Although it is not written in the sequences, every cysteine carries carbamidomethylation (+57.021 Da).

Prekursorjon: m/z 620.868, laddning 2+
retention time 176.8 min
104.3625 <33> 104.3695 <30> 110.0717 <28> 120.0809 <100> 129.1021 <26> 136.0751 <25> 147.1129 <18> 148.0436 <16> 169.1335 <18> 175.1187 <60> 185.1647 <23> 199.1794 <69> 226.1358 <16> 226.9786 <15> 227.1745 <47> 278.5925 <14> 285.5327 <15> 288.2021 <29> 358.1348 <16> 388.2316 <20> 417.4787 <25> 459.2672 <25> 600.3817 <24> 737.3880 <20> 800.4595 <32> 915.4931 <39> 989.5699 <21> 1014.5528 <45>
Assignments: y1 = 175.12 | a2 = 199.18 | b2 = 227.17 | y2 = 288.20 | y6 = 600.38 | y8 = 800.46 | y9 = 915.49 | y10 = 1014.55
Candidate: LIVDAEGALAIR, secure
Mods: none
Explained intensity: 41%
Cleavages seen: 6 of 11
Measured neutral mass: 1239.721 Da
Stretches of unproven order: A5-E6, G7-A10

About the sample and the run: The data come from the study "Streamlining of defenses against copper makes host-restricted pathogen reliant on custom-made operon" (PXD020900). The biological source of the sample is Bordetella bronchiseptica. Experimental condition: material: cells; medium: Stainer-Scholte medium. Protein cleavage by trypsin. Source instrument: Q Exactive.